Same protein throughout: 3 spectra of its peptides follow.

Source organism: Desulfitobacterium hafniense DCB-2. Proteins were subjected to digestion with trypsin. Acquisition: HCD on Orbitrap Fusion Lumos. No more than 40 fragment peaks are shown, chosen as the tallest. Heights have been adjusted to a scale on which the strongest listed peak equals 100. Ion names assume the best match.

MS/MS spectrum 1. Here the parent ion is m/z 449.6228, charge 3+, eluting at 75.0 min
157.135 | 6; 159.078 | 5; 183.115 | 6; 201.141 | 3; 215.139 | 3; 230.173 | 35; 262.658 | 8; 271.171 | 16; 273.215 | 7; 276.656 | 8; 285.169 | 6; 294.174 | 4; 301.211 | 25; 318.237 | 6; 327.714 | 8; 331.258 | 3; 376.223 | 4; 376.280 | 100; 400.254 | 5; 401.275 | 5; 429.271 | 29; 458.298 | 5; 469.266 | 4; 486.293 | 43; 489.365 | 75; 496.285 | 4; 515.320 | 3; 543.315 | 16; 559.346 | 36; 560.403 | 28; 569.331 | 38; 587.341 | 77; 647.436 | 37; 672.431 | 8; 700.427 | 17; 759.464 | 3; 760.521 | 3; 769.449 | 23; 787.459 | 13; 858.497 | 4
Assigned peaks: 376.280 [y1], 489.365 [y2], 560.403 [y3], 647.436 [y4], 760.521 [y5], 301.211 [b1], 429.271 [b2], 486.293 [b3], 587.341 [b4], 700.427 [b5], 787.459 [b6], 858.497 [b7], 515.320 [y8-NH3++], 469.266 [b3-NH3], 569.331 [b4-H2O], 769.449 [b6-H2O], 273.215 [a1], 401.275 [a2], 458.298 [a3], 559.346 [a4], 672.431 [a5], 759.464 [a6], 159.078 [internal-GT], 230.173 [tag ion]
Matches:
1. (tmt)-AQGTLSALK(tmt) - 0.99

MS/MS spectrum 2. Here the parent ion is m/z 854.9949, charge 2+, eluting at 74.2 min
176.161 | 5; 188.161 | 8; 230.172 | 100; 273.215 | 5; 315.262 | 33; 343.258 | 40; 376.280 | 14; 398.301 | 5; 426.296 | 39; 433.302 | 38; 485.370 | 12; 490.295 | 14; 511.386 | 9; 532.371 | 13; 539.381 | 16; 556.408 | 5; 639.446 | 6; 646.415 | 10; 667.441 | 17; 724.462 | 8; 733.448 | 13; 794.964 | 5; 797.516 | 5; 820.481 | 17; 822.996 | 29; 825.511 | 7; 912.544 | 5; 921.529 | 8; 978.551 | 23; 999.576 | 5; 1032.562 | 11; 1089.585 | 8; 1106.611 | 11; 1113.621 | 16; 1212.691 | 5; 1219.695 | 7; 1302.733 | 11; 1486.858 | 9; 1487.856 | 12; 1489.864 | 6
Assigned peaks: 376.280 [y1], 433.302 [y2], 532.371 [y3], 646.415 [y4], 733.448 [y5], 820.481 [y6], 921.529 [y7], 978.551 [y8], 1106.611 [y9], 1219.695 [y10], 343.258 [b1], 490.295 [b2], 1089.585 [y9-NH3], 1302.733 [y11-CH4SO], 426.296 [b2-CH4SO], 539.381 [b3-CH4SO], 667.441 [b4-CH4SO], 724.462 [b5-CH4SO], 825.511 [b6-CH4SO], 912.544 [b7-CH4SO], 999.576 [b8-CH4SO], 1113.621 [b9-CH4SO], 1212.691 [b10-CH4SO], 315.262 [a1], 822.996 [precursor-CH4SO++], 230.172 [tag ion]
Matches:
1. (tmt)-LM(ox)IQGTSSNVGK(tmt) - 0.99

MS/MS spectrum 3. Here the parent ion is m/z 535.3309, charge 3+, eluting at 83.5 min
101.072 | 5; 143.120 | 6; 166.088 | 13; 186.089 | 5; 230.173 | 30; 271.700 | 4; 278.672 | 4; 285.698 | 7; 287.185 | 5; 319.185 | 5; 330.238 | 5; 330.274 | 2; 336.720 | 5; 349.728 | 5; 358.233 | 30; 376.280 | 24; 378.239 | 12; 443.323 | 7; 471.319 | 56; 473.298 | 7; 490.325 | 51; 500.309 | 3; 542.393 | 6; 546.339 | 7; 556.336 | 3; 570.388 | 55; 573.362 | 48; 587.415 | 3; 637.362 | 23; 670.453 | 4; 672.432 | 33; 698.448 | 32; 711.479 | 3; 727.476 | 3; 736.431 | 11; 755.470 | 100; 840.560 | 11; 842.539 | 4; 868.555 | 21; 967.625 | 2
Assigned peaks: 376.280 [y1], 490.325 [y2], 637.362 [y3], 319.185 [y3++], 736.431 [y4], 358.233 [b1], 471.319 [b2], 570.388 [b3], 698.448 [b4], 755.470 [b5], 868.555 [b6], 967.625 [b7], 473.298 [y2-NH3], 573.362 [y3-CH4SO], 287.185 [y3-CH4SO++], 672.432 [y4-CH4SO], 842.539 [y6-CH4SO], 330.238 [a1], 443.323 [a2], 542.393 [a3], 670.453 [a4], 727.476 [a5], 840.560 [a6], 186.089 [internal-QG], 101.072 [immonium Q], 230.173 [tag ion]
Matches:
1. (tmt)-QLVQGIVM(ox)NK(tmt) - 0.99

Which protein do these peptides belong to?
Cobyric acid synthase (cobQ, B8G242).

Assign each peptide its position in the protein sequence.
LMIQGTSSNVGK (10-21), AQGTLSALK (100-108), QLVQGIVMNK (194-203).

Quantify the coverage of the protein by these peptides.
6%, that is 31 of 514 residues.